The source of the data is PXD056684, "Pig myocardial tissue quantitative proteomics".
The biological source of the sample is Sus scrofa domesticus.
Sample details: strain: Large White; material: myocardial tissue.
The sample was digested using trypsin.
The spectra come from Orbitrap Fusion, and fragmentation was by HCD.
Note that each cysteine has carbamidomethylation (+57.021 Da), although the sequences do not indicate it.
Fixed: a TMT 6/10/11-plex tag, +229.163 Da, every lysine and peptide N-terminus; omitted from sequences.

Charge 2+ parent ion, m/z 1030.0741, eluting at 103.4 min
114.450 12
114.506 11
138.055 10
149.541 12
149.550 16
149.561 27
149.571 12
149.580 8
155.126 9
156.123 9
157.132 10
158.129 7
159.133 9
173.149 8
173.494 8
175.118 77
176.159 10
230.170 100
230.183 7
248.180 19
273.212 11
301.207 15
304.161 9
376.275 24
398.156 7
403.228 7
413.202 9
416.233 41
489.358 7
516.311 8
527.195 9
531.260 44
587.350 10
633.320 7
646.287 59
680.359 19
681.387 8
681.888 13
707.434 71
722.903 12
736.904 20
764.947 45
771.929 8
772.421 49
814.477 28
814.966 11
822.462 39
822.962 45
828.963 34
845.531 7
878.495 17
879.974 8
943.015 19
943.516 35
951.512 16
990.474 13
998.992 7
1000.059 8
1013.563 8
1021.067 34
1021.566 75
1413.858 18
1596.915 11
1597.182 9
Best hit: AN[Deamidated]DDLKENIAIVER (confidence 0.99)
Chemical formula: C83[13C]8H153N21[15N]2O30
Monoisotopic mass: 2058.1363 Da
Error: -1.3 ppm
Intensity explained: 70%
Bonds covered: 12 of 13
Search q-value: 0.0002
Neutral mass: 2058.134 Da
What each peak is:
175.118: y1
230.170: intact tag
273.212: a1
301.207: b1
304.161: y2
403.228: y3
416.233: b2
516.311: y4
531.260: b3
587.350: y5
646.287: b4
680.359: b8²⁺
707.434: y10²⁺
736.904: b9²⁺
764.947: y11²⁺
772.421: b10²⁺
814.477: y7
822.462: y12²⁺
822.962: y12²⁺+i
828.963: b11²⁺
878.495: b12²⁺
879.974: y13²⁺
943.015: b13²⁺
943.516: y8
1021.067: precursor-H2O²⁺
1021.566: precursor-NH3²⁺
1413.858: y10